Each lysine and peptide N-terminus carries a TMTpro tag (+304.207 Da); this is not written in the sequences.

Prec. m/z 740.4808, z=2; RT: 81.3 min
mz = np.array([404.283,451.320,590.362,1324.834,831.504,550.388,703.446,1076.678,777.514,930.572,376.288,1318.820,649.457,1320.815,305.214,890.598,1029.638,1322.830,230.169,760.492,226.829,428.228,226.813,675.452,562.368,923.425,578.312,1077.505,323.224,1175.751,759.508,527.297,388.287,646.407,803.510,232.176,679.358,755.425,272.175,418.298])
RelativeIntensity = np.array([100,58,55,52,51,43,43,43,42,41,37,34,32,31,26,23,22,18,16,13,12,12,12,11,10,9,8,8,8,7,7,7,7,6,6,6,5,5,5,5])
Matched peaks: 404.283 is b1 | 451.320 is y1 | 590.362 is b2 | 831.504 is b4 | 550.388 is y2 | 703.446 is b3 | 1076.678 is y6 | 777.514 is y4 | 930.572 is b5 | 376.288 is a1 | 649.457 is y3 | 305.214 is whole tag | 890.598 is y5 | 1029.638 is b6 | 760.492 is y4-NH3 | 428.228 is internal WIQ | 675.452 is a3 | 562.368 is a2 | 759.508 is y4-H2O | 527.297 is internal WIQV | 803.510 is a4
Ranking:
1) VWIQVVK (99%)
Modifications: only the fixed ones | Molecular formula: C59[13C]14H120N12[15N]4O15 | Calculated mass: 1478.9470 Da | Share of listed intensity explained: 73% | Cleavages seen: 6 of 6

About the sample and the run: The protein sample was treated with trypsin for digestion. Run on Orbitrap Fusion Lumos.